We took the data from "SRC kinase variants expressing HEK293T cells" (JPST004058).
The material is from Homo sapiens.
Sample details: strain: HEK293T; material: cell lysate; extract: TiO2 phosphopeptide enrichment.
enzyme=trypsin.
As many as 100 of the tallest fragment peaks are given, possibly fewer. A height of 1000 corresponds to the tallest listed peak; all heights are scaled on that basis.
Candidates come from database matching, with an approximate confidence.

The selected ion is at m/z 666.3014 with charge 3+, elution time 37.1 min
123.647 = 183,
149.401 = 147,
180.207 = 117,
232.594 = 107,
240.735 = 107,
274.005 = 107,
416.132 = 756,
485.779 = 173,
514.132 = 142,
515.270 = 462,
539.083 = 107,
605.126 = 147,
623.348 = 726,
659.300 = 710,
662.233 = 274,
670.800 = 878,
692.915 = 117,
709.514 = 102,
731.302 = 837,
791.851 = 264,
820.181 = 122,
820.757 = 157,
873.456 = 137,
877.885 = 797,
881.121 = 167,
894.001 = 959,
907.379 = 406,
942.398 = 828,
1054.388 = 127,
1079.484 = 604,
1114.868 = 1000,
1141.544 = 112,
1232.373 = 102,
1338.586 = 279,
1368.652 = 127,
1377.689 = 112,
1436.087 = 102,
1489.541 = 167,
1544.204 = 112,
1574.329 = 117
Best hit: IEGDMIVC(cam)AAY(ph)AHELPK (0.90)
Monoisotopic mass: 1995.8835 Da | Explained intensity: 32% | Bond coverage: 6 of 16 | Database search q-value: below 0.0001 | Observed mass: 1995.882 Da | Order not shown by the fragments: G3-D4, M5-I6, V7-C8, A9-A12, H13-K17
Peak assignments: 623.35 = y5 | 1079.48 = y9 | 1338.59 = y11 +VC(cam) | 791.85 = y13++ +MI | 877.89 = y15++ +GD | 942.40 = y16++ +E | 659.30 = b6